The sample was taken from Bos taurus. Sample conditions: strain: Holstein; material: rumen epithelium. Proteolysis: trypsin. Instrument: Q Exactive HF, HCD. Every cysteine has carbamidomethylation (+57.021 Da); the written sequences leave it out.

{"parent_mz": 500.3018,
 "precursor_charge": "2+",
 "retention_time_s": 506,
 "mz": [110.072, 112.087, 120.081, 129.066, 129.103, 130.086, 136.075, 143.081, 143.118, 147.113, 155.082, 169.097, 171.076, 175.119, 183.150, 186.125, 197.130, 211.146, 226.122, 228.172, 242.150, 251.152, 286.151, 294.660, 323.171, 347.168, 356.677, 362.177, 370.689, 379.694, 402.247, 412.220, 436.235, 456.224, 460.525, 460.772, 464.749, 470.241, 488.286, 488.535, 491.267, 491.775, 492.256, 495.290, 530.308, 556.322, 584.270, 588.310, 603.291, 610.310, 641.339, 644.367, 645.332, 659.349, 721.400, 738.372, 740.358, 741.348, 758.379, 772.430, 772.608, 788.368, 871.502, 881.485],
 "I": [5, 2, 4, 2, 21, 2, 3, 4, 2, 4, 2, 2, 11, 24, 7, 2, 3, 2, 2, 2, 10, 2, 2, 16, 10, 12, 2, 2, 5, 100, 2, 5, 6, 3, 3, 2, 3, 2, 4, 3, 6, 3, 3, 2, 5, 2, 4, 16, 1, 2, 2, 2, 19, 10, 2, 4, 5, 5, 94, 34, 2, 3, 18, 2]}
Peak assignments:
m/z 175.119: y1
m/z 402.247: y3
m/z 530.308: y4
m/z 659.349: y5
m/z 772.430: y6
m/z 871.502: y7
m/z 228.172: b2
m/z 286.151: y2-NH3
m/z 641.339: y5-H2O
m/z 211.146: b2-NH3
m/z 112.087: imm. R-NH3
Rank 1: KVIEQVQR
Chance of being right: 99%
Mods: none | Formula: C43H78N14O13 | Monoisotopic mass: 998.5873 Da | Mass error: +1.8 ppm | Matched intensity: 19% | From protein: Fibrinogen alpha chain (FGA, P02672) | Residues the ladder does not order: V6-Q7